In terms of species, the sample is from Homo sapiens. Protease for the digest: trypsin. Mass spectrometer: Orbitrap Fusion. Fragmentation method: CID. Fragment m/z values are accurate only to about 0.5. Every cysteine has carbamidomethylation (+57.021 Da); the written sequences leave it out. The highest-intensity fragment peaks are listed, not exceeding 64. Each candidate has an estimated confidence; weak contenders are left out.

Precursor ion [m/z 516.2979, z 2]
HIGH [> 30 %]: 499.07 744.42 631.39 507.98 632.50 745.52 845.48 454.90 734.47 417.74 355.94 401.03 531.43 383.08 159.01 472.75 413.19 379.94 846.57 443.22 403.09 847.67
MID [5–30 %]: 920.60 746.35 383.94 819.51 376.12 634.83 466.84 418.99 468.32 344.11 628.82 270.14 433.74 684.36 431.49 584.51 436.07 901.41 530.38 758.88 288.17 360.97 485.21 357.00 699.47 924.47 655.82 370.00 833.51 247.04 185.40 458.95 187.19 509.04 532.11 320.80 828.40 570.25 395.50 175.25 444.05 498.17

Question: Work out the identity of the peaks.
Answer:
mz,ion
175.25,y(1)
270.14,b(2)-H2O or y(2)-H2O
288.17,y(2) or b(2)
401.03,b(3) or y(3)
530.38,y(4)
631.39,y(5)
744.42,y(6)
745.52,y(6) 13C
845.48,y(7)
846.57,y(7) 13C

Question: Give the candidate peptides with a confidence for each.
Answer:
#1 WTITEIIR [0.99]

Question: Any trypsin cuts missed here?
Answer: Count: 0.

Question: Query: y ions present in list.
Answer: y1, y4, y5, y6 and y7.

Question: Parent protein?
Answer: Very-long-chain (3R)-3-hydroxyacyl-CoA dehydratase 2 (HACD2, Q6Y1H2), residues 141 to 148.